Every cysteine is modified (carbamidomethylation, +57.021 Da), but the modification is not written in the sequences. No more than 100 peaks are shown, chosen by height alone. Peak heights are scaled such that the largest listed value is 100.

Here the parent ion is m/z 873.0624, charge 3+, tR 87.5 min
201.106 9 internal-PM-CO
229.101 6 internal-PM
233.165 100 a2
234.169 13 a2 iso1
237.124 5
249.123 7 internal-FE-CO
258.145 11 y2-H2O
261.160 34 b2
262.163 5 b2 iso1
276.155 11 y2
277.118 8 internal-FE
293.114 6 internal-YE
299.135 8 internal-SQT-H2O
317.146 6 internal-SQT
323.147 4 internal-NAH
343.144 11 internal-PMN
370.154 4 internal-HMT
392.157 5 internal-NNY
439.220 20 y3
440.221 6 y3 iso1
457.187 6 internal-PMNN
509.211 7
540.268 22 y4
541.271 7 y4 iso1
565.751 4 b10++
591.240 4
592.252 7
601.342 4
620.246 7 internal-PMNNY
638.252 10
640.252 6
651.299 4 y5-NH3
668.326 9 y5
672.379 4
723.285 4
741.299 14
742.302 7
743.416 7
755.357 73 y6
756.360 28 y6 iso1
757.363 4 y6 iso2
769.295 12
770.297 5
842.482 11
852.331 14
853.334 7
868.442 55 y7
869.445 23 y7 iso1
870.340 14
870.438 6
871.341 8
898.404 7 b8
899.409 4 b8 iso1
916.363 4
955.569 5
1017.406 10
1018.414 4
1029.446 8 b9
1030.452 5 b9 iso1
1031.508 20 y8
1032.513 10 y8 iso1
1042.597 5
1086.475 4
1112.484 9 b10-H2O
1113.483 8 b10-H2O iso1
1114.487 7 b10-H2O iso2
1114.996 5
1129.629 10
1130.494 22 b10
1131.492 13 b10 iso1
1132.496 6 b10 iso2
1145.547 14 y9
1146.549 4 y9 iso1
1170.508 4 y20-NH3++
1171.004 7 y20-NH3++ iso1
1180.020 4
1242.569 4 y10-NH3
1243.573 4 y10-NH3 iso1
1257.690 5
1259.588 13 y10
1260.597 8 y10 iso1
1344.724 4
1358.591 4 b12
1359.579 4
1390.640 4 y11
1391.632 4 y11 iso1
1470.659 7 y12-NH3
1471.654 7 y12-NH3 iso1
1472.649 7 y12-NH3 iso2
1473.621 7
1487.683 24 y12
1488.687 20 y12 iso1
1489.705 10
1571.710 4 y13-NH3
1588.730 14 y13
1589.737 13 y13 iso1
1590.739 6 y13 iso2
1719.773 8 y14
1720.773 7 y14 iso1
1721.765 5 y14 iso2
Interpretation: LFEGENAHMTPMNNYISQTYEK
Conf.: 0.99
Other possibilities: nothing close
Modifications: none | Calculated monoisotopic mass: 2616.1625 Da | Intensity explained: 78% | Cleavages seen: 14 of 21 | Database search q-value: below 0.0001 | Source protein: IQ motif containing GTPase activating protein 2 (iqgap2, A0A8C4IQQ0) | Order taken from the database: L1-F2, E3-H8, E21-K22

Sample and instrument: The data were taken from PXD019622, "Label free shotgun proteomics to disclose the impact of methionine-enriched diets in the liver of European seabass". The sample comes from Dicentrarchus labrax. Experimental condition: material: liver; time: 85 days of feeding. Protein digestion was performed with trypsin. Mass spectrometer used: Q Exactive.